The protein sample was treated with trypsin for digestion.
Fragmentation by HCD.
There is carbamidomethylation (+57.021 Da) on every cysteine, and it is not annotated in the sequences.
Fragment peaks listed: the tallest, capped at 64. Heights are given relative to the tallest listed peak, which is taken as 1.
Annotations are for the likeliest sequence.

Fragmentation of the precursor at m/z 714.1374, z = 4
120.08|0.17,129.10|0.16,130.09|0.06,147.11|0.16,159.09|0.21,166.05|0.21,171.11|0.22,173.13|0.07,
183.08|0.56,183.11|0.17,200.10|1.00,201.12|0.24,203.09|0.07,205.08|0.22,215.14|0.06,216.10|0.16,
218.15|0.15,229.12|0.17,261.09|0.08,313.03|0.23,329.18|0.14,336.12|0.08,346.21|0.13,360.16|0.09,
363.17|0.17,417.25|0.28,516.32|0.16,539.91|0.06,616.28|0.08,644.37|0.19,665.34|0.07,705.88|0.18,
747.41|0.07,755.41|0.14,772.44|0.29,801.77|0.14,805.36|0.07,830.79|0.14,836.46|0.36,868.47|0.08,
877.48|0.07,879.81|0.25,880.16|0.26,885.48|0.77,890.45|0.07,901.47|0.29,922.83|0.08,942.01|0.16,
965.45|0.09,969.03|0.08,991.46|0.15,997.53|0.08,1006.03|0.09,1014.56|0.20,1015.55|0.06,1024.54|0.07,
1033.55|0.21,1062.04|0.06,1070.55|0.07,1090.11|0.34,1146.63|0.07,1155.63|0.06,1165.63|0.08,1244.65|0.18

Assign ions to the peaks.
200.10 [b2], 885.48 [y23^3], 183.08 [b2-NH3], 836.46 [y22^3], 1090.11 [y19^2], 901.47 [y8], 772.44 [y7], 417.25 [y4], 201.12 [y2-NH3], 171.11 [internal-VA], 1033.55 [y18^2], 1014.56 [y9], 644.37 [y6], 1244.65 [y11], 120.08 [imm(F)], 363.17 [internal-QFS], 147.11 [y1], 216.10 [internal-SQ], 516.32 [y5], 129.10 [y1-H2O], 218.15 [y2], 755.41 [y7-NH3], 329.18 [y3-NH3], 346.21 [y3], 969.03 [y17^2], 997.53 [y9-NH3], 1146.63 [y20^2], 1024.54 [y18-H2O^2], 130.09 [y1-NH3]

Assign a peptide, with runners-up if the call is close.
AQFSQILEEHKAKVTELEQQVAQAK (99%)

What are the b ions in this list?
b2.